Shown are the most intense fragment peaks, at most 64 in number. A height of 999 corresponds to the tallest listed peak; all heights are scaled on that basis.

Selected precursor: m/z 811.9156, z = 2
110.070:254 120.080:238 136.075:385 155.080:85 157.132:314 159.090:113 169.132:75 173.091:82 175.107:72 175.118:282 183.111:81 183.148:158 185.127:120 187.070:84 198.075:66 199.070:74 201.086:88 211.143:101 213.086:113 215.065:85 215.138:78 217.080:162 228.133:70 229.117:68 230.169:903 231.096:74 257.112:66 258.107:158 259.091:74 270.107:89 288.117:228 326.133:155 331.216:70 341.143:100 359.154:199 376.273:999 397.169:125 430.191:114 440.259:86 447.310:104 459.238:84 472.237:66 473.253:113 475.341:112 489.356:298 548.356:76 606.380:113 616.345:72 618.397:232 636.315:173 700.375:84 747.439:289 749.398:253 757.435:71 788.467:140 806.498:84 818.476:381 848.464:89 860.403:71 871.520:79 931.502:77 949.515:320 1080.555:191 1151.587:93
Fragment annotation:
376.27: y1 +K(+229.16)
489.36: y2 +L
618.40: y3 +E
747.44: y4 +E
818.48: y5 +A
949.52: y6 +M
1080.56: y7 +M
1151.59: y8 +A
185.13: b2 +AI
472.24: b5 +TDA
931.50: y6-H2O
157.13: a2
258.11: internal DAA
270.11: internal TDA-H2O
288.12: internal TDA
359.15: internal TDAA
230.17: cleaved tag
Top candidate: AITDAAMMAEELK(+229.16)
Reliability: near certain
Modifications: a TMT 6/10/11-plex tag on K13
Calculated monoisotopic mass: 1621.8258 Da
Explained intensity: 48%
Bond coverage: 9 of 12
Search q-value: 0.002
Observed mass: 1621.817 Da
Stretches of unproven order: A1-I2, T3-A5

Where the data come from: Protease for the digest: trypsin. Fragmentation: HCD.